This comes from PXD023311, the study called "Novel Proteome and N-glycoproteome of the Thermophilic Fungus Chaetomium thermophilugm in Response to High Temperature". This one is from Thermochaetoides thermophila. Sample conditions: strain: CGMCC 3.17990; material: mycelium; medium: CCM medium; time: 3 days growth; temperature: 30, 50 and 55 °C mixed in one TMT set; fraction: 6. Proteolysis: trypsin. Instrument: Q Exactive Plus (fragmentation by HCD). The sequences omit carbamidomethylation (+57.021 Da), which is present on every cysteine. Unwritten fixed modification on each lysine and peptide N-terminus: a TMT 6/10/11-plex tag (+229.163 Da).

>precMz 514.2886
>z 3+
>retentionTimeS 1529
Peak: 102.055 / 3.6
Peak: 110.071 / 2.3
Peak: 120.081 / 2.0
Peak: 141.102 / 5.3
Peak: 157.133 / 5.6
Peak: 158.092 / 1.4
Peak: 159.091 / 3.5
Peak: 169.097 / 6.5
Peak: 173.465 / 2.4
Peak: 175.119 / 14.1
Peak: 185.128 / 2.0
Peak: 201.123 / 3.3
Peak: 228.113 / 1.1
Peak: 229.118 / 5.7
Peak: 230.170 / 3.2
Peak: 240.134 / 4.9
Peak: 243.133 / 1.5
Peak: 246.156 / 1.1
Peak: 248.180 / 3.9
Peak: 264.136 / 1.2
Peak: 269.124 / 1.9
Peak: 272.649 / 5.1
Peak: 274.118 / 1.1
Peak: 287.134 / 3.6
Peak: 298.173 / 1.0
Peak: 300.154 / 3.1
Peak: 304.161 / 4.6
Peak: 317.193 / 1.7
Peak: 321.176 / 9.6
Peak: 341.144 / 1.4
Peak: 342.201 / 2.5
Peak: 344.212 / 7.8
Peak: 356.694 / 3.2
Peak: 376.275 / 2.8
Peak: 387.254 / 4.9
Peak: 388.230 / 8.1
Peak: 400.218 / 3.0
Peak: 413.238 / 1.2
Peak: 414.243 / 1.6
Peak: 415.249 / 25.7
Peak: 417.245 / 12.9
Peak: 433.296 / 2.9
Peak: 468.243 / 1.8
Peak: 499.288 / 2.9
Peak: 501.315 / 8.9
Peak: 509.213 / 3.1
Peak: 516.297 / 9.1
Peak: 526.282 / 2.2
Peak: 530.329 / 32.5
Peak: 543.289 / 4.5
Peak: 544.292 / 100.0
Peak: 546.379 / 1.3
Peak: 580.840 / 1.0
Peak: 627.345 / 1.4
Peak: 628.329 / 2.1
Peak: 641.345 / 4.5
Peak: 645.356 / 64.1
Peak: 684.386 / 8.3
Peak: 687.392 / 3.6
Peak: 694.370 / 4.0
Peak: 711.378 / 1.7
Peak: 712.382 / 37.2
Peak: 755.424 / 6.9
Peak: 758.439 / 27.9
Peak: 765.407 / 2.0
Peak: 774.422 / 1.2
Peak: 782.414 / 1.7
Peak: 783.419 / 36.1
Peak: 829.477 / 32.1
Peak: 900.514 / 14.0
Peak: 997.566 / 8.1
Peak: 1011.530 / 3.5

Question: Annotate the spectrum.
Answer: 544.292 (b3), 645.356 (y5), 712.382 (b5), 783.419 (b6), 530.329 (y4), 829.477 (y7), 758.439 (y6), 415.249 (b2), 175.119 (y1), 900.514 (y8), 417.245 (y3), 516.297 (a3), 684.386 (a5), 997.566 (y9), 344.212 (b1), 755.424 (a6), 169.097 (internal-PA), 229.118 (internal-ID), 157.133 (internal-AI-CO), 141.102 (internal-PA-CO), 387.254 (a2), 240.134 (internal-PAA), 304.161 (y2), 641.345 (b4), 694.370 (b5-H2O), 287.134 (y2-NH3), 102.055 (Imm-E), 1011.530 (b8), 201.123 (internal-ID-CO), 230.170 (tag ion), 300.154 (internal-AID), 400.218 (y3-NH3), 499.288 (y9(2+)), 342.201 (internal-IDL), 526.282 (b3-H2O), 628.329 (y5-NH3), 185.128 (internal-AI), 765.407 (b6-H2O), 468.243 (internal-PAAID), 243.133 (internal-LE), 627.345 (y5-H2O), 158.092 (y1-NH3), 413.238 (internal-AIDL)

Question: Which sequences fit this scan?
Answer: NAEPAAIDLLER
ID confidence: almost certain, 99%

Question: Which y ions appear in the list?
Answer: y1, y2, y3, y4, y5, y6, y7, y8 and y9.

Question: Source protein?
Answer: Mitogen-activated protein kinase (CTHT_0039110, G0S3W4, Chaetomium thermophilum), residues 267 to 278.